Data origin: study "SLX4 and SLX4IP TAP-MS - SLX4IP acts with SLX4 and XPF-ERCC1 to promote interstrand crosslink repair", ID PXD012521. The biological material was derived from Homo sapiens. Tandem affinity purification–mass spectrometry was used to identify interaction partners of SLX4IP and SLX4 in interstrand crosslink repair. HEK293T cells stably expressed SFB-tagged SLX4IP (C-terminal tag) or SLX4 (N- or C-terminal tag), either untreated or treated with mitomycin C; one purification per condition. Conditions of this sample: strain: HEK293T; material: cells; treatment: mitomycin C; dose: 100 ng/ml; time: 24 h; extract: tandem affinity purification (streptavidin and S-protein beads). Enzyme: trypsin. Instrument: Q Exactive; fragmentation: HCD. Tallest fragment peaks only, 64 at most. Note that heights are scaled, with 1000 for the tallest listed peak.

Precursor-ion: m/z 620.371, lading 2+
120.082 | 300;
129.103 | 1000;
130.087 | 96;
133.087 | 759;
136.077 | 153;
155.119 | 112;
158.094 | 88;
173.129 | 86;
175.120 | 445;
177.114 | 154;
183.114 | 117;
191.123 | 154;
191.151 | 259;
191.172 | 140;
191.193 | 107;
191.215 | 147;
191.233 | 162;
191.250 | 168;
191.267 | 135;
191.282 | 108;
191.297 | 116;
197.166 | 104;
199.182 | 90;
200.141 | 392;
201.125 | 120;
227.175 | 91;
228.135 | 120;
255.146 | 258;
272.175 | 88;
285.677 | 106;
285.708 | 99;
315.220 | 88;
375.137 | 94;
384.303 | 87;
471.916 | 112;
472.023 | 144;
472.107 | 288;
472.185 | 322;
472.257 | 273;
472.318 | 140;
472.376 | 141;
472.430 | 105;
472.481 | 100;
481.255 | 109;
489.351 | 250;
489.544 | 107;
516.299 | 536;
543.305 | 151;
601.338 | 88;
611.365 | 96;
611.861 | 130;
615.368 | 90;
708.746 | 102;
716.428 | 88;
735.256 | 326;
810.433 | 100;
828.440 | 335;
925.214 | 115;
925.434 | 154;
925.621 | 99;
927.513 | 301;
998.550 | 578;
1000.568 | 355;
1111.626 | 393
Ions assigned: 927.51 is y7, 998.55 is y8 +A, 1111.63 is y9 +L, 129.10 is y1-H2O, 130.09 is y1-NH3, 611.37 is p-H2O 2+, 611.86 is p-NH3 2+
Suggested sequence: KLALKW[Trp->Kynurenin]HPDK (confidence 0.30) / something unlisted (confidence 0.70)